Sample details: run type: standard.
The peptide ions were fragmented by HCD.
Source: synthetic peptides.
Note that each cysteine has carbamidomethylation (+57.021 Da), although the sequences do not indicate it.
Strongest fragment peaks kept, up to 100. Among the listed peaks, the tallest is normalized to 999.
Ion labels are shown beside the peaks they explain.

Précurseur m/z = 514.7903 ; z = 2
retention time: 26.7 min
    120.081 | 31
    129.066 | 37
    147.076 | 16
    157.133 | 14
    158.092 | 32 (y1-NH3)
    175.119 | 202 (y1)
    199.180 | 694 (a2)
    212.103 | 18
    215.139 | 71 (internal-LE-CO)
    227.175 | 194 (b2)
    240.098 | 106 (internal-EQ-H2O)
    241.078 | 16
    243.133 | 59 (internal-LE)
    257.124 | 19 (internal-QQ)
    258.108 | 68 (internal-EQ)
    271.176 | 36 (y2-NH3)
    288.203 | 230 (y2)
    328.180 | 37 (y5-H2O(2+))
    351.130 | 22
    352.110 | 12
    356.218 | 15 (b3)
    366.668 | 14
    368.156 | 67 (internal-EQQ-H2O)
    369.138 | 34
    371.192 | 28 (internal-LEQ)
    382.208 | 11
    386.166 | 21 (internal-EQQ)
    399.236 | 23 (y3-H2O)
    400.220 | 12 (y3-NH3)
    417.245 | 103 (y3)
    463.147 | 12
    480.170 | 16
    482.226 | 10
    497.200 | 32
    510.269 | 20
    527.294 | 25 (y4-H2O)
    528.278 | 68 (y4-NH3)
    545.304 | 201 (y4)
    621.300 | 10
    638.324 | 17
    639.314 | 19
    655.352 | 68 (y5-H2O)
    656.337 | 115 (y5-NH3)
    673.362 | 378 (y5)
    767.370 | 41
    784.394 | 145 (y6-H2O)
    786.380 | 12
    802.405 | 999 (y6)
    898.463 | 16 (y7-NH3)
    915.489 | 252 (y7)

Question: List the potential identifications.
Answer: LLEQQELR
Estimated probability: 99%

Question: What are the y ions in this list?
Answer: y1, y2, y3, y4, y5, y6 and y7.

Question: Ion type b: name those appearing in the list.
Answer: b2 and b3.